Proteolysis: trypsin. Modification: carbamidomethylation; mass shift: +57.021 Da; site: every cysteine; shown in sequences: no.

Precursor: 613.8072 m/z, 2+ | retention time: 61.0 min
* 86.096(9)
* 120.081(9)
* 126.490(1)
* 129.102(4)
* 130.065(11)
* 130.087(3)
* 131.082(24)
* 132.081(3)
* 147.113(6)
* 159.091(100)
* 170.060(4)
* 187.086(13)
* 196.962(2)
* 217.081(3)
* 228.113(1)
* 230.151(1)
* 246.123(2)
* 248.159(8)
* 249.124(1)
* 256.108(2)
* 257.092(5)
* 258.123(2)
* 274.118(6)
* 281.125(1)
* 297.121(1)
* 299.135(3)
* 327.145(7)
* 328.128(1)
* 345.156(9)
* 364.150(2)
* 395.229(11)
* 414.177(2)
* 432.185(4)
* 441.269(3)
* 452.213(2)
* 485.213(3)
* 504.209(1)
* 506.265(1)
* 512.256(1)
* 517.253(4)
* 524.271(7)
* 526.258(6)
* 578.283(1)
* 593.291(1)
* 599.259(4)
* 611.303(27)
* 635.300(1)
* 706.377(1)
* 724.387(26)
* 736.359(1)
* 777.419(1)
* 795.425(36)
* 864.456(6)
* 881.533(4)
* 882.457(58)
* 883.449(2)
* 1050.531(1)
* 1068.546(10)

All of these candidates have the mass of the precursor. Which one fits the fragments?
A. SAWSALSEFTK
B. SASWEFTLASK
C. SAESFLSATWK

Option A: SAWSALSEFTK.

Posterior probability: 99%
Peak labels:
147.11 → y1+
248.16 → y2+
395.23 → y3+
524.27 → y4+
611.30 → y5+
724.39 → y6+
795.43 → y7+
882.46 → y8+
345.16 → b3+
432.19 → b4+
129.10 → y1-H2O+
130.09 → y1-NH3+
230.15 → y2-H2O+
506.27 → y4-H2O+
593.29 → y5-H2O+
706.38 → y6-H2O+
777.42 → y7-H2O+
1050.53 → y9-H2O+
526.26 → y9-NH3++
327.15 → b3-H2O+
414.18 → b4-H2O+
485.21 → b5-H2O+
131.08 → a2+
217.08 → internal-SE
246.12 → internal-WS-CO
249.12 → internal-FT
256.11 → internal-WS-H2O
258.12 → internal-AW
274.12 → internal-WS
364.15 → internal-SEF
86.10 → imm(L/I)
120.08 → imm(F)
159.09 → imm(W)